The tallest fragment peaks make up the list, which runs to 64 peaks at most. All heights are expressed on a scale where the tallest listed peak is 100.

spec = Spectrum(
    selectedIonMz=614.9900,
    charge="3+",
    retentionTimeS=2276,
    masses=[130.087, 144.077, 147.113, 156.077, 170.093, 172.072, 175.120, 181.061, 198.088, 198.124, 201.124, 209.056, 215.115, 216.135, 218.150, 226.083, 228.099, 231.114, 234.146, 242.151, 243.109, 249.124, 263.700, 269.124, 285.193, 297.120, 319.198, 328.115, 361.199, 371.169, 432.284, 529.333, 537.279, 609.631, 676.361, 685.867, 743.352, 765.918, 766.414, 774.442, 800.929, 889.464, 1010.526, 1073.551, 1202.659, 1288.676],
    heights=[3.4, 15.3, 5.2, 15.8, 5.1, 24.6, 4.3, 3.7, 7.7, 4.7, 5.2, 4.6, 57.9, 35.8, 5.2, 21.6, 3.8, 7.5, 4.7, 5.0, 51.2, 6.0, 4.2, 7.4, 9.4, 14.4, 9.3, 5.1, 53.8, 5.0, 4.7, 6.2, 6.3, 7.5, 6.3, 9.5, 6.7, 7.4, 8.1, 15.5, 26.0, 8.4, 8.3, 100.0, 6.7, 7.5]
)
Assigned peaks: y1 +K at 147.113; y2 +A at 218.150; y3 +T at 319.198; y4 +I at 432.284; y5 +P at 529.333; y8 +STG at 774.442; y9 +D at 889.464; y11 +PS at 1073.551; y11++ at 537.279; y13 +SK at 1288.676; y17++ at 800.929; b1 +[Carbamidomethyl]-N at 172.072; b2 +A at 243.109; b4 +AG at 371.169; y1-NH3 at 130.087; y2-NH3 at 201.124; b2-NH3 at 226.083; b3-NH3 at 297.120; a1 at 144.077; a2 at 215.115; SK-H2O internal at 198.124; SK internal at 216.135; GAI internal at 242.151
Putative peptide: [Carbamidomethyl]-NAAGAISKPSDSTGPITAK [80%]

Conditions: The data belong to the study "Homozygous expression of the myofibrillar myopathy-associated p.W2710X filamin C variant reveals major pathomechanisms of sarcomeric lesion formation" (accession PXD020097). organism=Mus musculus. Proteins were proteolysed with trypsin. These spectra were measured on Q Exactive.